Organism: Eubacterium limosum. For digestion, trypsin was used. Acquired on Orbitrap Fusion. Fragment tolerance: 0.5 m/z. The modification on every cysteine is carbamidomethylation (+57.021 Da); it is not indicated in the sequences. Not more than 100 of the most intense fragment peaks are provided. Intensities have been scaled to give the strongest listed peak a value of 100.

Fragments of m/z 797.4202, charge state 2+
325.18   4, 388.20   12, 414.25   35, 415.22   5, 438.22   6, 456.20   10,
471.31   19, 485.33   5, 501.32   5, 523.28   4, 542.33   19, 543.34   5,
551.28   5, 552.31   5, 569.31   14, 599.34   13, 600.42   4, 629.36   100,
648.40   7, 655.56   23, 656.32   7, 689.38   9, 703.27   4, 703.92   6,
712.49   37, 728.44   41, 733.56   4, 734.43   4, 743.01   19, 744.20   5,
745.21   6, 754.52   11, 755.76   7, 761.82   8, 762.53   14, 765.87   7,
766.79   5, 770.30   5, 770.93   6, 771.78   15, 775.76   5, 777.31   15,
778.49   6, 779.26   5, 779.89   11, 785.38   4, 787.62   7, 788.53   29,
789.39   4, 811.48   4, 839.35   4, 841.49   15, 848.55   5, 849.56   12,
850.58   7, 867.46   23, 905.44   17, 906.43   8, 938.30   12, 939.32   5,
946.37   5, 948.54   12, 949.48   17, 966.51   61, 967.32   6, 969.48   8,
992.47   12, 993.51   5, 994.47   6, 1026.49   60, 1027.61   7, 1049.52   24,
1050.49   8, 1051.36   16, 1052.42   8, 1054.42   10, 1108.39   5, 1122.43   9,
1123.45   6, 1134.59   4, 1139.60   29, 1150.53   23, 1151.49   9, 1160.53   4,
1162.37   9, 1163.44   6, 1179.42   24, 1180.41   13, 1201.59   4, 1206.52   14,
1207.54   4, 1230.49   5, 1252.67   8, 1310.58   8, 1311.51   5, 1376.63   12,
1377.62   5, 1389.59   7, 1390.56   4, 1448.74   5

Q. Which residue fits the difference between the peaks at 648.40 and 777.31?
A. The observed gap, 128.91, agrees with the residue mass of glutamate (E), 129.04.

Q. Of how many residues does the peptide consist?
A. A total of 16 residues.

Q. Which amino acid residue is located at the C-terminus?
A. K (lysine).

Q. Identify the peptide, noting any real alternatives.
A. VALCTGSGAEFIGLAK (high)

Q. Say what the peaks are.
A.
mz,ion
388.20,y4
501.32,y5
648.40,y6
689.38,b7
712.49,y14++
777.31,y7
778.49,y7 13C
788.53,prec-H2O++
848.55,y8
905.44,y9
906.43,y9 13C
946.37,b10
992.47,y10
993.51,y10 13C
1049.52,y11
1050.49,y11 13C
1150.53,y12
1151.49,y12 13C
1206.52,b12
1207.54,b12 13C
1310.58,y13
1311.51,y13 13C
1376.63,b14
1377.62,b14 13C

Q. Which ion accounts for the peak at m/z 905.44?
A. m/z 905.44 is labelled y9, which refers to the last 9 residues (GAEFIGLAK), charge 1+.